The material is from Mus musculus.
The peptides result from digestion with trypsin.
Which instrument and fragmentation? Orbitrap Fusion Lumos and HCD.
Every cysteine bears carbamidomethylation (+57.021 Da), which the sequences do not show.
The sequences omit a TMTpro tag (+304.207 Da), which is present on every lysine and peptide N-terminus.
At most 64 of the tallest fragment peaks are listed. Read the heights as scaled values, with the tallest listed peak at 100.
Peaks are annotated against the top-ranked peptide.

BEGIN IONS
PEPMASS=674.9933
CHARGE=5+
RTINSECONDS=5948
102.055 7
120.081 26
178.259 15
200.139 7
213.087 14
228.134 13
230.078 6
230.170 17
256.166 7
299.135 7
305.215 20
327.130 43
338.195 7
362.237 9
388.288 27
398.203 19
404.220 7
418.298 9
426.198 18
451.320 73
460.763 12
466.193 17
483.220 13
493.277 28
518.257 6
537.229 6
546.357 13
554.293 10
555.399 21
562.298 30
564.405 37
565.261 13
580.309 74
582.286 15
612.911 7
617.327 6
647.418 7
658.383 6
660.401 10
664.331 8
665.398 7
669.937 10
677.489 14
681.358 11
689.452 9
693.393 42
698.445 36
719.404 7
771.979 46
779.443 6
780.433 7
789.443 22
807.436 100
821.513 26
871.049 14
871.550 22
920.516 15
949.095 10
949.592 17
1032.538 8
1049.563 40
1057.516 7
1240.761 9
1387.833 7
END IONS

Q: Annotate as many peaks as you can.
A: y1 = 451.320; y2 = 564.405; y3 = 677.489; y4²⁺ = 555.399; y5²⁺ = 612.911; y6²⁺ = 669.937; y7²⁺ = 698.445; y8²⁺ = 771.979; y9²⁺ = 821.513; y10²⁺ = 871.049; y12²⁺ = 949.095; b1 = 362.237; b2 = 493.277; b3 = 580.309; b4 = 693.393; b5 = 807.436; b6 = 920.516; b7 = 1049.563; b3-H2O = 562.298; b7-NH3 = 1032.538; a4 = 665.398; a5 = 779.443; int(LN-CO) = 200.139; int(PD) = 213.087; int(LN) = 228.134; int(DN) = 230.078; int(VGV) = 256.166; int(PDN) = 327.130; int(PDNV) = 426.198; int(PDNVG) = 483.220; int(PDNVGV) = 582.286; int(GNDK) = 719.404; imm E = 102.055; imm F = 120.081; whole tag = 305.215; y10²⁺+i = 871.550; y12²⁺+i = 949.592

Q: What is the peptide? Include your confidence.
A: GMSLNLEPDNVGVVVFGNDKLIK
Certainty: 99%
Could also be: n/a
Likely co-fragmented peptide: LQNEIEDLM[Oxidation]VDVER (3+, m/z 675.02): y4 = 518.257; b2 = 546.357; y5 = 617.327; b3 = 660.401; b4 = 789.443